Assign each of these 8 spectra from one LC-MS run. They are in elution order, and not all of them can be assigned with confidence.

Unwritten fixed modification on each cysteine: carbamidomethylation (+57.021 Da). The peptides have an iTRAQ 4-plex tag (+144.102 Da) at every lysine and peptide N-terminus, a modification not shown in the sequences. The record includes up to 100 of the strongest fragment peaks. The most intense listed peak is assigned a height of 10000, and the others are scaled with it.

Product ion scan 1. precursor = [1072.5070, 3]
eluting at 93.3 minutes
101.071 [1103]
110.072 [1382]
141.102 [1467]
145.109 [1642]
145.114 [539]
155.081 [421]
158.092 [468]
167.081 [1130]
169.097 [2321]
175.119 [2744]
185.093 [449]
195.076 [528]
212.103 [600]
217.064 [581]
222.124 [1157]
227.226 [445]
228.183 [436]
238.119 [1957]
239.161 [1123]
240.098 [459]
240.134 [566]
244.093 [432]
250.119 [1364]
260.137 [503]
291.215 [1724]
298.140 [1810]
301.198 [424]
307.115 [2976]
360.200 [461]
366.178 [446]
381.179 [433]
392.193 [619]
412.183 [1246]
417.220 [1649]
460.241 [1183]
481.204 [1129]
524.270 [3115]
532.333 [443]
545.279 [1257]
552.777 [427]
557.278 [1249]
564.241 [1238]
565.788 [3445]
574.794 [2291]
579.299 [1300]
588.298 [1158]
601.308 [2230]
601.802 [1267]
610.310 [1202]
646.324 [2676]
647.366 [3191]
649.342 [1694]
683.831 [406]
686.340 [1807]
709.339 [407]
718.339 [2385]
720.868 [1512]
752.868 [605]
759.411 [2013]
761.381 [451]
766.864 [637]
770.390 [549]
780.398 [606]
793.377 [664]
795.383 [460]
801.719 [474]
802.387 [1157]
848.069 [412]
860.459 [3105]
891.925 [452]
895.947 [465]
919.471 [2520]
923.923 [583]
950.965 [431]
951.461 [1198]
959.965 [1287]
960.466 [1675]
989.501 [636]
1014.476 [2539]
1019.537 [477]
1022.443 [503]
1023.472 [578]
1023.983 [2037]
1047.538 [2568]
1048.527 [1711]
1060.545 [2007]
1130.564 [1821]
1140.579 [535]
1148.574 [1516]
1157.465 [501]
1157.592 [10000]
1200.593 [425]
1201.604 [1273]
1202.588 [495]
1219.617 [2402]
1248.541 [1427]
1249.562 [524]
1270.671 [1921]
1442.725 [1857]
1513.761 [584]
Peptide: DKDSGQQTAM[+15.9949]S[+79.9663]PAAGDLPAETLTQGQGR with an M+1 precursor
How sure: 99%
PTMs: oxidation on M10 and phosphorylation on S11
Protein match: Protein prune homolog 2 (Prune2, Q52KR3)
Precursor neutral mass: 3214.499 Da (M+1 peak)
Peak annotations: 101.071 = imm(Q) | 141.102 = int PA-CO | 145.109 = intact tag | 158.092 = y1-NH3 | 169.097 = int PA | 175.119 = y1 | 240.134 = int PAA | 244.093 = int AGD | 260.137 = b1 | 298.140 = int PAE | 360.200 = y3 | 412.183 = int PAAGD | 417.220 = y4 | 460.241 = b6++ | 524.270 = b7++ | 532.333 = b2 | 545.279 = y5 | 565.788 = b8-H2O++ | 574.794 = b8++ | 579.299 = y11++ | 601.308 = b9-H2O++ | 601.802 = b9-NH3++ | 610.310 = b9++ | 646.324 = y6 | 647.366 = b3 | 683.831 = b10++ | 718.339 = b11-H3PO4++ | 759.411 = y7 | 766.864 = b12-H3PO4++ | 802.387 = b13-H3PO4++ | 860.459 = y8 | 919.471 = b6 | 923.923 = b16-H3PO4++ | 989.501 = y9 | 1019.537 = a7 | 1047.538 = b7 | 1060.545 = y10 | 1130.564 = b8-H2O | 1148.574 = b8 | 1157.592 = y11 | 1201.604 = b9-H2O | 1202.588 = b9-NH3 | 1219.617 = b9 | 1270.671 = y12 | 1442.725 = y14 | 1513.761 = y15

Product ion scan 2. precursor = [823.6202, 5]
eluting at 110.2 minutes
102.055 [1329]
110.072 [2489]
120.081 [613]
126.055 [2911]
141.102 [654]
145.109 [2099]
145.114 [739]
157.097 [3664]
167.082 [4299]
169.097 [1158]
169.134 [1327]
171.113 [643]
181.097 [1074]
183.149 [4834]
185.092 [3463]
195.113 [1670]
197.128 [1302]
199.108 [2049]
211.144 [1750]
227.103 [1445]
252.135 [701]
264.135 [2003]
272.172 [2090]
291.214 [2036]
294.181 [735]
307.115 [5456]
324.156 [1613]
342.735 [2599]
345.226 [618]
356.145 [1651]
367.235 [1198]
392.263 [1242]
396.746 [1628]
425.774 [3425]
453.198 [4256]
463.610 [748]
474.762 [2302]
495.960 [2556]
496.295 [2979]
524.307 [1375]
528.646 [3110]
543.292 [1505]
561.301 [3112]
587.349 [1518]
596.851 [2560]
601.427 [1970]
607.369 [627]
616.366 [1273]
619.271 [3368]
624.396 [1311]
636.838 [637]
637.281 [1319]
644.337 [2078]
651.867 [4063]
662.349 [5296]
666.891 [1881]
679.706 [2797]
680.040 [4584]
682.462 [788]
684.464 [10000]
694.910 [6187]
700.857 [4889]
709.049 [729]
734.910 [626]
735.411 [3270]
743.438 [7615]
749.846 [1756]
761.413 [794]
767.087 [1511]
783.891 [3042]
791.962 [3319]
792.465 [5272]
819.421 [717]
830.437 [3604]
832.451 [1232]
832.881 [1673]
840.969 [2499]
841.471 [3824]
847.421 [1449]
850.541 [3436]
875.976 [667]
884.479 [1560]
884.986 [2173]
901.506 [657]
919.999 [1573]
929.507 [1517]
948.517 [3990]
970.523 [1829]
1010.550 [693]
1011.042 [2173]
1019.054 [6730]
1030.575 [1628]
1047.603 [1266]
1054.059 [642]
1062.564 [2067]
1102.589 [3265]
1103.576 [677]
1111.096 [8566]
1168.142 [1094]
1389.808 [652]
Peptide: IAKT[+79.9663]PS[+79.9663]PPEEPSPLPSPTASPNHTLAPASPAPVRPR with an M+1 precursor
How sure: 99%
PTMs: phosphorylation on T4 and phosphorylation on S6
Precursor neutral mass: 4113.065 Da (M+1 peak)
Peak annotations: 102.055 = imm(E) | 110.072 = imm(H) | 145.109 = intact tag | 272.172 = y2 | 324.156 = int PPE | 342.735 = b4-H3PO4++ | 356.145 = int PEE | 396.746 = y7++ | 453.198 = int PPEE | 474.762 = b6-H3PO4++ | 524.307 = y10++ | 601.427 = b3 | 607.369 = y5-NH3 | 616.366 = y12++ | 624.396 = y5 | 637.281 = int PPEEPS | 666.891 = y13++ | 679.706 = y20+++ | 680.040 = y20+++ 13C | 684.464 = b4-H3PO4 | 700.857 = b10-H3PO4++ | 749.846 = b10++ | 832.451 = y16-NH3++ | 832.881 = b12-H2O++ | 840.969 = y16++ | 841.471 = y16++ 13C | 875.976 = y17-NH3++ | 884.479 = y17++ | 884.986 = y17++ 13C | 919.999 = y18++ | 948.517 = b6-H3PO4 | 970.523 = y19++ | 1019.054 = y20++ | 1030.575 = y10-NH3 | 1047.603 = y10 | 1054.059 = y21-NH3++ | 1062.564 = y21++ | 1102.589 = y22-NH3++ | 1111.096 = y22++

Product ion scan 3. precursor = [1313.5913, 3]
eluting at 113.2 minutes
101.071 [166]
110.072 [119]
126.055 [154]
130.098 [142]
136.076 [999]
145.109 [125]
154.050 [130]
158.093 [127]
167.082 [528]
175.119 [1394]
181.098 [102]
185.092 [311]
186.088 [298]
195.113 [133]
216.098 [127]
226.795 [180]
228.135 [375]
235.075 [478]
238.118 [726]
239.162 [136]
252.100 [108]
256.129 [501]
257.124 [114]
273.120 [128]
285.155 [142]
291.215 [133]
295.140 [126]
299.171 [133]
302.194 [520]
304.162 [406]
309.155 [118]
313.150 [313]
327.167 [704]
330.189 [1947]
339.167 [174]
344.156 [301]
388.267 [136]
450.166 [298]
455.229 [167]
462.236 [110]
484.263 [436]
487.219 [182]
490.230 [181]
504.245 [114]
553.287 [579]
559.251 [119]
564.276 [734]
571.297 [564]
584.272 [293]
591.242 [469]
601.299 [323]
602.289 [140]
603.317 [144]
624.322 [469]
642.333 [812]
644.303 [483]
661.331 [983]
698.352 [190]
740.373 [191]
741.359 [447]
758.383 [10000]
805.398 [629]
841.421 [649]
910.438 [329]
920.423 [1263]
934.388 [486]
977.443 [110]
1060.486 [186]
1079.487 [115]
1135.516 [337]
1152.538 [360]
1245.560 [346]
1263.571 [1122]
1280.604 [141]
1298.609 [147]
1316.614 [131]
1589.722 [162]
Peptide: GQPGSAYDGTGQPSAAYLSM[+15.9949]SQGAVANANST[+79.9663]PPPYER with an M+1 precursor
How sure: 75%
Precursor neutral mass: 3937.752 Da (M+1 peak)
Peak annotations: 101.071 = imm(Q) | 136.076 = imm(Y) | 145.109 = intact tag | 158.093 = y1-NH3 | 167.082 = int PS-H2O | 175.119 = y1 | 185.092 = int PS | 186.088 = int GQ | 195.113 = int PP | 216.098 = int SQ | 228.135 = int GAV | 235.075 = int SM[+15.9949] | 238.118 = int PSA-H2O | 256.129 = int PSA | 257.124 = int QGA | 273.120 = int SQG | 285.155 = int VAN | 295.140 = int QPS-H2O | 299.171 = int GAVA | 302.194 = a2 | 304.162 = y2 | 313.150 = int QPS | 327.167 = int PSAA | 330.189 = b2 | 344.156 = int GTGQ | 450.166 = int SM[+15.9949]SQ | 455.229 = int PPPY | 484.263 = b4 | 487.219 = int PPYE | 490.230 = int PSAAY | 553.287 = b5-H2O | 564.276 = y4 | 571.297 = b5 | 584.272 = int PPPYE | 591.242 = int PGSAYD | 603.317 = int PSAAYL | 624.322 = b6-H2O | 642.333 = b6 | 644.303 = y5-NH3 | 661.331 = y5 | 740.373 = y6-H2O | 741.359 = y6-NH3 | 758.383 = y6 | 805.398 = b7 | 841.421 = y7-H3PO4 | 920.423 = b8 | 977.443 = b9 | 1060.486 = b10-H2O | 1135.516 = b11 | 1245.560 = b12-H2O | 1263.571 = b12 | 1280.604 = precursor-H3PO4+++ | 1298.609 = y12-H3PO4 | 1589.722 = b16

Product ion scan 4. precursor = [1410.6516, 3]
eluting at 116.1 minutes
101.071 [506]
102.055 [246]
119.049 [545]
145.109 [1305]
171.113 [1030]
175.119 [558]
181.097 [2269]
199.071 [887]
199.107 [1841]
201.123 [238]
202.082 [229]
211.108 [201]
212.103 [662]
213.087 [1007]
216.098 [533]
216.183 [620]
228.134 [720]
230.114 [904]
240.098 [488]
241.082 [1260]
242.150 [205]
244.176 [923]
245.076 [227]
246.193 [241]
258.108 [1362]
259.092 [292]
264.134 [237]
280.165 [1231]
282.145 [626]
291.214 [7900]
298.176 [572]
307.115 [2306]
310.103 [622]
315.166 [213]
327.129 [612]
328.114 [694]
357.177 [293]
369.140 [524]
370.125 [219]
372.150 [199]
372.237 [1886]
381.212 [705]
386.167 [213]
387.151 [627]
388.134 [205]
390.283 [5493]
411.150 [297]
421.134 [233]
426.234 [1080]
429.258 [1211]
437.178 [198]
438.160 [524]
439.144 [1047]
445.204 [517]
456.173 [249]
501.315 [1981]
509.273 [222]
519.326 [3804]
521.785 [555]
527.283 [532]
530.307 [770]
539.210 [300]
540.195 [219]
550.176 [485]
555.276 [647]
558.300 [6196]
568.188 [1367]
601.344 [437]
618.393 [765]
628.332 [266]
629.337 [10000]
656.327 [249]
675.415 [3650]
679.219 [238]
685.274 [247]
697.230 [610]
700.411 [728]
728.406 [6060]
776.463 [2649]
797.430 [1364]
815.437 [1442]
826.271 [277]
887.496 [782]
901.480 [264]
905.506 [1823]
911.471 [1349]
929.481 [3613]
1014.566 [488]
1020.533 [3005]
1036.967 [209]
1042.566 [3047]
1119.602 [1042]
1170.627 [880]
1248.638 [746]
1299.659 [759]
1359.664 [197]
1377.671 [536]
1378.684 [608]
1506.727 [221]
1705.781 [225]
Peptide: VQGEAVSNIQENTQT[+79.9663]PTVQEESEEEEVDETGVEVK with an M+1 precursor
How sure: 55%
Alternatives: VQGEAVSNIQENT[+79.9663]QTPTVQEESEEEEVDETGVEVK with an M+1 precursor (15%); VQGEAVSNIQENTQTPTVQEES[+79.9663]EEEEVDETGVEVK with an M+1 precursor (15%); VQGEAVSNIQENTQTPT[+79.9663]VQEESEEEEVDETGVEVK with an M+1 precursor (10%)
The site of the modification is ambiguous.
Protein match: Nascent polypeptide-associated complex subunit alpha (Naca, Q60817)
Precursor neutral mass: 4228.933 Da (M+1 peak)
Peak annotations for the first candidate: 101.071 = imm(Q) | 102.055 = imm(E) | 145.109 = intact tag | 171.113 = int AV | 181.097 = int PT-H2O | 199.107 = int PT | 201.123 = int TV | 202.082 = int SN | 212.103 = int TQ-H2O | 216.098 = int NT | 216.183 = a1 | 228.134 = int NI | 230.114 = int TQ | 240.098 = int QE-H2O | 241.082 = int EE-H2O | 242.150 = int IQ | 244.176 = b1 | 245.076 = int DE | 258.108 = int QE | 259.092 = int EE | 280.165 = int PTV-H2O | 291.214 = y1 | 298.176 = int PTV | 315.166 = int SNI | 357.177 = int VQE | 369.140 = int QEE-H2O | 370.125 = int EEE-H2O | 372.150 = int QEN | 372.237 = b2 | 386.167 = int QGEA | 387.151 = int QEE | 388.134 = int EEE | 390.283 = y2 | 426.234 = int PTVQ | 429.258 = b3 | 501.315 = y3-H2O | 519.326 = y3 | 530.307 = a4 | 555.276 = int PTVQE | 558.300 = b4 | 601.344 = a5 | 618.393 = y4 | 629.337 = b5 | 675.415 = y5 | 700.411 = a6 | 728.406 = b6 | 776.463 = y6 | 797.430 = b7-H2O | 815.437 = b7 | 887.496 = y7-H2O | 901.480 = a8 | 905.506 = y7 | 911.471 = b8-H2O | 929.481 = b8 | 1014.566 = a9 | 1020.533 = y8 | 1042.566 = b9 | 1119.602 = y9 | 1170.627 = b10 | 1248.638 = y10 | 1299.659 = b11 | 1359.664 = y11-H2O | 1506.727 = y12 | 1705.781 = y14-NH3

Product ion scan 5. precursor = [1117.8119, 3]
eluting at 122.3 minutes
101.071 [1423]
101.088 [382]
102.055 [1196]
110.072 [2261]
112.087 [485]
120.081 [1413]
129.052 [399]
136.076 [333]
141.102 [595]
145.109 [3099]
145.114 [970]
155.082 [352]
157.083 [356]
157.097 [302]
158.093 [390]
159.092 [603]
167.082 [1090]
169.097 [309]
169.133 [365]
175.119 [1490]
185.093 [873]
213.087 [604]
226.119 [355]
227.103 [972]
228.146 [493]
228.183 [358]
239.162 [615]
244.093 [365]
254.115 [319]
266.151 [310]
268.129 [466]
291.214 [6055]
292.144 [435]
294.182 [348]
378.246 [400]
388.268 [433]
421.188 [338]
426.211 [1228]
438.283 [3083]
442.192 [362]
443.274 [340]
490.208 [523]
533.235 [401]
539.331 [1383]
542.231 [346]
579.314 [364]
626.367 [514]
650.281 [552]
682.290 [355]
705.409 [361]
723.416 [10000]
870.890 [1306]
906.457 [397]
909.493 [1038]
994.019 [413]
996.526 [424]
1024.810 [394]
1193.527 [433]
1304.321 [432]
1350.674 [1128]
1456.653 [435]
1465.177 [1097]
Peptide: M[+15.9949]ES[+79.9663]TEENEDRLATSS[+79.9663]PEQSWPSTFK with an M+1 precursor
How sure: 65%
Alternatives: M[+15.9949]ES[+79.9663]TEENEDRLATS[+79.9663]SPEQSWPSTFK with an M+1 precursor (15%); M[+15.9949]ES[+79.9663]TEENEDRLAT[+79.9663]SSPEQSWPSTFK with an M+1 precursor (10%); M[+15.9949]EST[+79.9663]EENEDRLATSS[+79.9663]PEQSWPSTFK with an M+1 precursor (5%)
The site of the modification is ambiguous.
Protein match: Protein PML (Pml, Q60953)
Precursor neutral mass: 3350.414 Da (M+1 peak)
Peak annotations for the first candidate: 101.071 = imm(Q) | 102.055 = imm(E) | 112.087 = imm(R-NH3) | 120.081 = imm(F) | 145.109 = intact tag | 157.097 = int PS-CO | 159.092 = imm(W) | 167.082 = int PS-H2O | 185.093 = int PS | 227.103 = int PE | 244.093 = int EN | 291.214 = y1 | 292.144 = b1 | 421.188 = b2 | 438.283 = y2 | 442.192 = int PEQS | 490.208 = b3-H3PO4 | 539.331 = y3 | 626.367 = y4 | 705.409 = y5-H2O | 723.416 = y5 | 909.493 = y6 | 996.526 = y7 | 1350.674 = y10

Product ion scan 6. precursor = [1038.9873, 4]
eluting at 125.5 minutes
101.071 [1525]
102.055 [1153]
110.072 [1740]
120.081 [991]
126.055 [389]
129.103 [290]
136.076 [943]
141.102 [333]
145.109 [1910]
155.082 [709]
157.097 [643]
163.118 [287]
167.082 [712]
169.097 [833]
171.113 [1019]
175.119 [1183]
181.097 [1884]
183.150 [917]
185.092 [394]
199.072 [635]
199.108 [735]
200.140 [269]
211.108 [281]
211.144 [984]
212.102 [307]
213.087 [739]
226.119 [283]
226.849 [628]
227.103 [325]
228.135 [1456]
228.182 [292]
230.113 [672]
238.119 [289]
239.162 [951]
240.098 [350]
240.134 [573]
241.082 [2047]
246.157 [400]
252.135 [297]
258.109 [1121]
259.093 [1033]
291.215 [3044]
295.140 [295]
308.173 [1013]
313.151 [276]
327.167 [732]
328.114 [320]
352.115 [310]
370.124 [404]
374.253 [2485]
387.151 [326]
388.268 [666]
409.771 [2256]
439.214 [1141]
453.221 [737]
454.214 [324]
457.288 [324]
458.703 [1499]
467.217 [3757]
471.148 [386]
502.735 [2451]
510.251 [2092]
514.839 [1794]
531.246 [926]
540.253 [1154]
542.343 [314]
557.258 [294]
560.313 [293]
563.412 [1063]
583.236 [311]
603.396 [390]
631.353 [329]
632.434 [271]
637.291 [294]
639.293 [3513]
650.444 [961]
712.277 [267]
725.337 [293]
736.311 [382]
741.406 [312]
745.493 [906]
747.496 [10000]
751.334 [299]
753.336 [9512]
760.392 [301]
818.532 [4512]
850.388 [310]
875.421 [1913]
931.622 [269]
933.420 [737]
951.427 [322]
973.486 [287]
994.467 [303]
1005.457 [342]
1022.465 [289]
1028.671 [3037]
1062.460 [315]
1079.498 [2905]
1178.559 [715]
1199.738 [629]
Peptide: YMAENPTAGVVQEEEEDNLEYDS[+79.9663]DGNPIAPSKK with an M+1 precursor
How sure: 55%
Alternatives: YMAENPTAGVVQEEEEDNLEY[+79.9663]DSDGNPIAPSKK with an M+1 precursor (40%)
The site of the modification is ambiguous.
Protein match: ATP-dependent RNA helicase DDX42 (Ddx42, Q810A7)
Precursor neutral mass: 4151.920 Da (M+1 peak)
Peak annotations for the first candidate: 101.071 = imm(Q) | 102.055 = imm(E) | 129.103 = int GV-CO | 136.076 = imm(Y) | 141.102 = int AP-CO | 145.109 = intact tag | 157.097 = int GV | 167.082 = int PS-H2O | 169.097 = int AP | 171.113 = int PT-CO | 181.097 = int PT-H2O | 183.150 = int PI-CO | 185.092 = int PS | 199.108 = int PT | 200.140 = int VQ-CO | 211.144 = int PI | 212.102 = int NP | 228.135 = int VQ | 230.113 = int TAG | 240.098 = int QE-H2O | 241.082 = int EE-H2O | 258.109 = int QE | 259.093 = int EE | 291.215 = y1 | 295.140 = int NPT-H2O | 308.173 = b1 | 313.151 = int NPT | 327.167 = int PTAG | 374.253 = y4++ | 387.151 = int QEE | 409.771 = y5++ | 439.214 = b2 | 457.288 = int PSK | 510.251 = b3 | 514.839 = y7++ | 563.412 = y2 | 632.434 = y3-H2O | 639.293 = b4 | 650.444 = y3 | 725.337 = a5 | 736.311 = b5-NH3 | 747.496 = y4 | 753.336 = b5 | 818.532 = y5 | 850.388 = b6 | 931.622 = y6 | 933.420 = b7-H2O | 1005.457 = b8-NH3 | 1022.465 = b8 | 1028.671 = y7 | 1062.460 = b9-NH3 | 1079.498 = b9 | 1178.559 = b10 | 1199.738 = y9

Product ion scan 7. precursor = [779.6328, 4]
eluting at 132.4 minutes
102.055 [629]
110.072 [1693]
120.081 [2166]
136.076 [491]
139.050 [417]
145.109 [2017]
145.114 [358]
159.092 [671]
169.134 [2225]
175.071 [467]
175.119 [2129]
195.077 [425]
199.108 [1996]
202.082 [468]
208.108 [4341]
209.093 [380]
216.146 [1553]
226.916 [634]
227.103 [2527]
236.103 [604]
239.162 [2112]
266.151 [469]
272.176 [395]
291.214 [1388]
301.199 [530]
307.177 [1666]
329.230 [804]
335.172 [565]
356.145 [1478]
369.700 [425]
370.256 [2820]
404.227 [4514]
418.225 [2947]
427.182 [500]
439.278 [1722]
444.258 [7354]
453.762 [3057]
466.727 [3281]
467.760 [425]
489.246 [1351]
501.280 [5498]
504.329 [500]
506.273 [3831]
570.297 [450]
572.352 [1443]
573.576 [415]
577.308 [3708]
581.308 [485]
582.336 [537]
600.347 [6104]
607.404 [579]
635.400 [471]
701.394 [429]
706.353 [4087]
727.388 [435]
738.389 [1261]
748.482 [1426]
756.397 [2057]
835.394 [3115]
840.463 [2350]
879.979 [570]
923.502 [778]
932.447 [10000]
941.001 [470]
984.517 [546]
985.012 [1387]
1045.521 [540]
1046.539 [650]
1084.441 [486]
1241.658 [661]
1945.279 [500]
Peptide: ALN[+0.9840]GVS[+79.9663]S[+79.9663]PVSSNPKSPVLPEEAPFSR
How sure: 90%
PTMs: deamidation on N3, phosphorylation on S6 and phosphorylation on S7
Protein match: Protein phosphatase 1 regulatory subunit 12C (Ppp1r12c, Q3UMT1)
Precursor neutral mass: 3114.502 Da
Peak annotations: 102.055 = imm(E) | 120.081 = imm(F) | 145.109 = intact tag | 175.071 = int SS | 175.119 = y1 | 199.108 = int PE-CO | 202.082 = int SN | 209.093 = int PE-H2O | 216.146 = b1 | 227.103 = int PE | 329.230 = b2 | 356.145 = int PEE | 370.256 = int PK | 427.182 = int PEEA | 444.258 = b3 | 466.727 = y8++ | 489.246 = y4-NH3 | 501.280 = b4 | 506.273 = y4 | 572.352 = a5 | 577.308 = y5 | 582.336 = b5-H2O | 600.347 = b5 | 706.353 = y6 | 835.394 = y7 | 840.463 = y14-H2O++ | 932.447 = y8 | 941.001 = y16-H2O++ | 984.517 = y17-H2O++ | 985.012 = y17-NH3++ | 1045.521 = y9 | 1241.658 = y11

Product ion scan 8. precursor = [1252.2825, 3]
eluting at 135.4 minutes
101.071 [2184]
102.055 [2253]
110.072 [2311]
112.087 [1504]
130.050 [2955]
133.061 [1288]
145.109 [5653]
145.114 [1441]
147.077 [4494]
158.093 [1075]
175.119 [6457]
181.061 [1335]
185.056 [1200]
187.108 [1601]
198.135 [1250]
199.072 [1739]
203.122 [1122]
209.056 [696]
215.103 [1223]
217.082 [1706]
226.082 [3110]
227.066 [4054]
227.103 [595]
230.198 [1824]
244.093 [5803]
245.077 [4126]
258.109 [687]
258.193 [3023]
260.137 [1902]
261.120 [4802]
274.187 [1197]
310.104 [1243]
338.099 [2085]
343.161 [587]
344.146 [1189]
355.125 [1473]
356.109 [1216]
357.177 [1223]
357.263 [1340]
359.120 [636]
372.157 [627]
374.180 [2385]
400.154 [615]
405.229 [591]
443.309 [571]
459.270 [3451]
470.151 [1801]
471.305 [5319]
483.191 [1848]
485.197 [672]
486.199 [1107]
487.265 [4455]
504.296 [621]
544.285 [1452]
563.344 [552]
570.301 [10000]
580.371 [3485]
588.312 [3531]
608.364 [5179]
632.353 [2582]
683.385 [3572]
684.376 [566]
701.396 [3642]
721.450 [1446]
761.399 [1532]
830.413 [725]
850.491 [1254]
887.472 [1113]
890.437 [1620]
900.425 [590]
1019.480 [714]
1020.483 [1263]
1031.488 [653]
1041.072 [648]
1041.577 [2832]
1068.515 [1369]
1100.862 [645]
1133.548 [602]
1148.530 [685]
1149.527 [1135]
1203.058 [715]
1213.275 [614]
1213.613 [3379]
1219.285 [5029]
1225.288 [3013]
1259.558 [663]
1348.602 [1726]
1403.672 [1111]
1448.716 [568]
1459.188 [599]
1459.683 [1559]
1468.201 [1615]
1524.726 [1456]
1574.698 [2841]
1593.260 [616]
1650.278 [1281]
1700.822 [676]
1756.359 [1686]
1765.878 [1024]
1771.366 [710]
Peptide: IVNHLEKESQEFLRS[+79.9663]PEAEEEEEQVMVR with an M+2 precursor
How sure: 80%
Alternatives: IVNHLEKES[+79.9663]QEFLRSPEAEEEEEQVMVR with an M+2 precursor (15%); IVNHLEKES[+79.9663]Q[+0.9840]EFLRSPEAEEEEEQVMVR with an M+1 precursor (5%)
Protein match: Nestin (Nes, Q6P5H2)
Precursor neutral mass: 3753.826 Da (M+2 peak)
Peak annotations for the first candidate: 101.071 = imm(Q) | 102.055 = imm(E) | 110.072 = imm(H) | 112.087 = imm(R-NH3) | 145.109 = intact tag | 158.093 = y1-NH3 | 175.119 = y1 | 203.122 = y3++ | 230.198 = a1 | 258.193 = b1 | 274.187 = y2 | 357.177 = int EQV | 357.263 = b2 | 405.229 = y3 | 443.309 = a3 | 471.305 = b3 | 487.265 = y4-NH3 | 504.296 = y4 | 580.371 = a4 | 608.364 = b4 | 632.353 = y5 | 721.450 = b5 | 761.399 = y6 | 850.491 = b6 | 890.437 = y7 | 900.425 = y15-H3PO4++ | 1019.480 = y8 | 1020.483 = y8 13C | 1041.072 = b15-H3PO4++ | 1041.577 = b15-H3PO4++ 13C | 1148.530 = y9 | 1149.527 = y9 13C | 1259.558 = y10-H2O | 1348.602 = y11 | 1574.698 = y13

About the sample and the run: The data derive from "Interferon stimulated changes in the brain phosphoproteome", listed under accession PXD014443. The sample originates from Mus musculus. The study asks how type I interferon (IFN-α) changes protein phosphorylation in the brain. Primary mouse microglia and astrocytes were treated with IFN-α for 0, 5, 15 and 30 min, and cerebella of transgenic GIFN39 mice with brain-targeted IFN-α production were compared with wild-type mice. Conditions were multiplexed with isobaric labels, and peptides were split into phospho-enriched and non-phosphorylated populations with HILIC fractionation. Experimental condition: material: primary astrocytes; extract: singly phosphorylated peptides; fraction: 2. Protein cleavage by trypsin. Instrument used: Q Exactive.